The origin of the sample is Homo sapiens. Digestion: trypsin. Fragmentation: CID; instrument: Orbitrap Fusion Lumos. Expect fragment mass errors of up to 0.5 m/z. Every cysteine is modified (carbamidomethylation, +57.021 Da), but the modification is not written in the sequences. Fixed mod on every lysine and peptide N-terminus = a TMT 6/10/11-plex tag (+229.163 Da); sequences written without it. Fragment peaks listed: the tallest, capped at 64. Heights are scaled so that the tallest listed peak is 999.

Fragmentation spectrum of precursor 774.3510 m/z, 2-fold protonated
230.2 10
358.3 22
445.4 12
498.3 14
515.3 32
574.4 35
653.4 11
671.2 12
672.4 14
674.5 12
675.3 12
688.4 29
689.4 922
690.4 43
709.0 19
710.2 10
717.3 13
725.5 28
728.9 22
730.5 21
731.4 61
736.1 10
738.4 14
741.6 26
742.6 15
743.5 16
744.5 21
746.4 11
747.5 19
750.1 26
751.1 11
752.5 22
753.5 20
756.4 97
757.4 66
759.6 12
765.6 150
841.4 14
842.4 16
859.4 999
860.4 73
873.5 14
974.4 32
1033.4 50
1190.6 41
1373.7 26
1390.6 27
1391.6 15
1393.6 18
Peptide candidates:
#1 QSEDPSCPNER: firm
Modified residues: only the fixed ones; Precursor error: -0.7 ppm; Matched intensity: 77%; Cleavages seen: 6 of 10; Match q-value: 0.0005; Protein match: Anoctamin-6 (ANO6, Q4KMQ2); Order not fixed by the main ion series: S2-E3, P5-S6, P8-E10
Interpreted peaks: 358.3 (b1); 515.3 (y4); 574.4 (b3); 689.4 (b4); 690.4 (b4 13C); 744.5 (y6-H2O); 765.6 (precursor-H2O^2); 859.4 (y7); 860.4 (y7 13C); 873.5 (b6); 974.4 (y8); 1033.4 (b7); 1190.6 (y10); 1373.7 (b10)